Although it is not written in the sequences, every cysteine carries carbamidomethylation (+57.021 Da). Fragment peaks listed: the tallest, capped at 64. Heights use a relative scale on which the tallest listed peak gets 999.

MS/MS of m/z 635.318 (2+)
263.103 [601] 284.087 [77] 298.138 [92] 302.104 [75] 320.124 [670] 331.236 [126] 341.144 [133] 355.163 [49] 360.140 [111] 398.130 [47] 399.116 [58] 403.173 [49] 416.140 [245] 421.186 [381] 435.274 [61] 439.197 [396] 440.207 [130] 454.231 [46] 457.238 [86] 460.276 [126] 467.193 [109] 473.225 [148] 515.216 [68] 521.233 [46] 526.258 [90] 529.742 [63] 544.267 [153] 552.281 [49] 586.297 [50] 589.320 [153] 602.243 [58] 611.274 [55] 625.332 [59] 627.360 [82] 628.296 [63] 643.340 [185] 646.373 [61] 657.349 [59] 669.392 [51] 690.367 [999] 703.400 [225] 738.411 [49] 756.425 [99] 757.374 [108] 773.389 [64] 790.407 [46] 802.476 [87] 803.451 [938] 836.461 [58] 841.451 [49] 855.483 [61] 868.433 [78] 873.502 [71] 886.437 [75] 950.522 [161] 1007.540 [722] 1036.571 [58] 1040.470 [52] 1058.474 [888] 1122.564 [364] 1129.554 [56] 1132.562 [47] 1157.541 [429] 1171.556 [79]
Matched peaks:
263.103 → b2
320.124 → b3
331.236 → y3
360.140 → internal TEE
439.197 → a4
460.276 → y4
467.193 → b4
473.225 → internal ITEE
589.320 → y5
690.367 → y6
803.451 → y7
950.522 → y8
1007.540 → y9
1122.564 → y10
Peptide call: FN[+0.9840]GFITEELAK [near certain]
Molecular formula: C59H88N12O19
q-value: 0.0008
Protein match: 6,7-dimethyl-8-ribityllumazine synthase (ribH, Q1D349)
Species: Myxococcus xanthus
Precursor neutral mass: 1268.621 Da
Order taken from the database: L9-K11

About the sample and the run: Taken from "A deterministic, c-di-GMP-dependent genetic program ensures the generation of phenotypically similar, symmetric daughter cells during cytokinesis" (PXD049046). The sample comes from Myxococcus xanthus. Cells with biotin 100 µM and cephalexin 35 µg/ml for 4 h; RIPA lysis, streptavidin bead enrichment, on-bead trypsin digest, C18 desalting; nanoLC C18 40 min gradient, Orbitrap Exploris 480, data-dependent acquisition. Conditions of this sample: material: cells; treatment: biotin 100 µM and cephalexin 35 µg/ml; time: 4 h; medium: 1% CTT liquid medium; extract: streptavidin enrichment of biotinylated proteins, on-bead tryptic digest. Peptides were generated by digestion with trypsin. Measured on Orbitrap Exploris 480 (HCD).